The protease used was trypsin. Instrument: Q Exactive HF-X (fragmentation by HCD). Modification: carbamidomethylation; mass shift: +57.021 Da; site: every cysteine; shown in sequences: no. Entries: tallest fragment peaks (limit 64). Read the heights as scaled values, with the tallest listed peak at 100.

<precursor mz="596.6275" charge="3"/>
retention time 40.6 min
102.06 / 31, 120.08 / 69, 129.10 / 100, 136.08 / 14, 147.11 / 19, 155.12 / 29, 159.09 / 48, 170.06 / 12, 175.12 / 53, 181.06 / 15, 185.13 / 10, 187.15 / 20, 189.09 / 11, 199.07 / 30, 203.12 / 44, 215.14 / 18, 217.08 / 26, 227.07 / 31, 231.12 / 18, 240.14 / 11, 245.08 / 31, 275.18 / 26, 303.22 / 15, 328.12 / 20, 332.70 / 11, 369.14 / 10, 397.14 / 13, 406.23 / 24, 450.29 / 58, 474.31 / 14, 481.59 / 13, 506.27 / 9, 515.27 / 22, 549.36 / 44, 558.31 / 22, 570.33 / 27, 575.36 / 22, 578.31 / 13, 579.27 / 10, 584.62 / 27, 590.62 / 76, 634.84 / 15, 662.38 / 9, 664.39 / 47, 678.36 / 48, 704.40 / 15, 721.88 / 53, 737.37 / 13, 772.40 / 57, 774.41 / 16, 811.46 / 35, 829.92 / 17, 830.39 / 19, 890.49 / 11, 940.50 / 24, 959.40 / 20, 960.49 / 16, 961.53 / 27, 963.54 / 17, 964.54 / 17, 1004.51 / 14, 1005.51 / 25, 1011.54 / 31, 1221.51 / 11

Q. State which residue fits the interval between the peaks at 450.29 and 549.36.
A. A difference of 99.07 is observed; it matches valine (V), residue mass 99.07.

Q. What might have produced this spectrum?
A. EDTSSEKAEFDVFKR, probability 0.99

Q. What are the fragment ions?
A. 102.06 is a1, 120.08 is immonium F, 175.12 is y1, 189.09 is int. TS, 217.08 is a2, 227.07 is b2-H2O, 245.08 is b2, 275.18 is y4 2+, 303.22 is y2, 328.12 is b3-H2O, 332.70 is y5 2+, 406.23 is y6 2+, 450.29 is y3, 481.59 is y12 3+, 506.27 is y8 2+, 515.27 is y13 3+, 549.36 is y4, 570.33 is y9 2+, 590.62 is prec-H2O 3+, 634.84 is y10 2+, 664.39 is y5, 678.36 is y11 2+, 721.88 is y12 2+, 772.40 is y13 2+, 811.46 is y6, 829.92 is y14 2+, 940.50 is y7, 959.40 is b9-H2O, 1011.54 is y8, 1221.51 is b11-H2O